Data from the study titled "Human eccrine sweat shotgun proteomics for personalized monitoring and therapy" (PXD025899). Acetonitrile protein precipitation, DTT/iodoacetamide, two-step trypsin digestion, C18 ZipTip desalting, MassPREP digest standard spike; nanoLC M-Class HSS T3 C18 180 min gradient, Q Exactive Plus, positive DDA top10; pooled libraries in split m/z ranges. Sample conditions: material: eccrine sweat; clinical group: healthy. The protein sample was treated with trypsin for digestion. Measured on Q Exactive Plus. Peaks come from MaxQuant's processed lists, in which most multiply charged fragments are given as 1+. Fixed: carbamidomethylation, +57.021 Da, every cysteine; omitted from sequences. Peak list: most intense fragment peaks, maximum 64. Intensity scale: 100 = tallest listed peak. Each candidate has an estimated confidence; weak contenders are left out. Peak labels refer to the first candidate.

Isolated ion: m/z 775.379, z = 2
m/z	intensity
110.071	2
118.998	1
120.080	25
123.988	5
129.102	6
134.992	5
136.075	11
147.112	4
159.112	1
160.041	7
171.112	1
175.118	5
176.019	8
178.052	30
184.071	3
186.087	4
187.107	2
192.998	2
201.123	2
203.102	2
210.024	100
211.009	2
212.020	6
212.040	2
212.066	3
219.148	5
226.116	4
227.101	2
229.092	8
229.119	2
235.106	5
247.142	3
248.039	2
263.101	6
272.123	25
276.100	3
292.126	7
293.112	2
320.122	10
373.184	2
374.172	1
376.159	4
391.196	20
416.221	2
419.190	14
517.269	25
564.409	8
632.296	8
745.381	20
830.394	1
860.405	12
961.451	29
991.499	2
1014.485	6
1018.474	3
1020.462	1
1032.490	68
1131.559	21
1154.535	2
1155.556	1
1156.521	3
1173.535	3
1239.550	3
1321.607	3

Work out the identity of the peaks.
y2	203.102
y4	416.221
y5	517.269
y6	632.296
y7	745.381
y8	860.405
y9	961.451
y10	1032.490
y11	1131.559
b3	272.123
b4	419.190
y10-H2O	1014.485
b12-H2O	1173.535
a2	129.102
a4	391.196
internal VA	171.112
internal DL-CO	201.123
internal FV-CO	219.148
internal DL	229.119
internal DF-CO	235.106
internal FV	247.142
internal DF	263.101
internal GDF	320.122
immonium F	120.080

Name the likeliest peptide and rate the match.
VGDFVATDLDTGRPS (confidence 99%)

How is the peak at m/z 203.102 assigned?
Peak m/z 203.102 -> y2: the last 2 residues (PS), charge 1+.

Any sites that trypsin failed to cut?
None were missed.